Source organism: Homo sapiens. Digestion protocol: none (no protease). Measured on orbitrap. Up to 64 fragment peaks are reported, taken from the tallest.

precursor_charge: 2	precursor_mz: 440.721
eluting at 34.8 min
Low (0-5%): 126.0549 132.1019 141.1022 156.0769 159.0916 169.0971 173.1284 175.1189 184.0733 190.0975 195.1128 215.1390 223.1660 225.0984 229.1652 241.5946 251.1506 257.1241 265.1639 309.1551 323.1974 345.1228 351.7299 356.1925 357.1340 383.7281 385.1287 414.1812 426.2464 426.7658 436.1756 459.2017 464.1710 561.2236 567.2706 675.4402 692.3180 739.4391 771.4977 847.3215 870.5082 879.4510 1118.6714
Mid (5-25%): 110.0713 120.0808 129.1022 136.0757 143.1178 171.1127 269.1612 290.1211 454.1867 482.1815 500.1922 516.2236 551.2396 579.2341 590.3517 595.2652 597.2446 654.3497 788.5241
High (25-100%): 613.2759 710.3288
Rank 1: VAPPGCSHL (secure)
Modifications: none
Chemical formula: C38H61N11O11S
Theoretical neutral mass: 879.4273 Da
Share of listed intensity explained: 59%
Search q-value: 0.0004
Source protein: Ubiquitin carboxyl-terminal hydrolase 22 (USP22, Q9UPT9)
Residues: 18-26
Precursor neutral mass: 879.427 Da
Marked peaks: 132.1019 [y1] | 269.1612 [y2] | 356.1925 [y3] | 459.2017 [y4] | 516.2236 [y5] | 613.2759 [y6] | 710.3288 [y7] | 171.1127 [b2] | 251.1506 [y2-18] | 595.2652 [y6-18] | 692.3180 [y7-18] | 143.1178 [a2] | 141.1022 [int. AP-28] | 169.0971 [int. AP] | 195.1128 [int. PP] | 225.0984 [int. SH] | 345.1228 [int. PGCS] | 385.1287 [int. GCSH] | 482.1815 [int. PGCSH] | 579.2341 [int. PPGCSH] | 110.0713 [imm. H]